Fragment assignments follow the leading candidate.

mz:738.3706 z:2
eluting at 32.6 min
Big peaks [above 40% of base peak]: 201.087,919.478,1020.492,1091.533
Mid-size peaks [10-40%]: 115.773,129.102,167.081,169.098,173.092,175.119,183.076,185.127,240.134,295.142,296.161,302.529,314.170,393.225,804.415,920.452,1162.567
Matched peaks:
m/z 175.119: y1 +R
m/z 1020.492: y9
m/z 1091.533: y10 +A
m/z 1162.567: y11 +A
m/z 201.087: b2 +EA
m/z 314.170: b3 +L
m/z 183.076: b2-H2O
m/z 296.161: b3-H2O
m/z 173.092: a2
m/z 185.127: int(AL)
Candidate peptides: {"EALAATNTTDLAER": "90%"}
Formula: C60H102N18O25 | Precursor mass error: +0.2 ppm | Bonds covered: 5 of 13 | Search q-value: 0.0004 | Precursor neutral mass: 1474.727 Da

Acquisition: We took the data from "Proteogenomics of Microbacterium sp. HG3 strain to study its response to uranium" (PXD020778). Sample organism: Microbacterium sp. Sample details: strain: HG3. For digestion, trypsin was used. These spectra were measured on Q Exactive HF.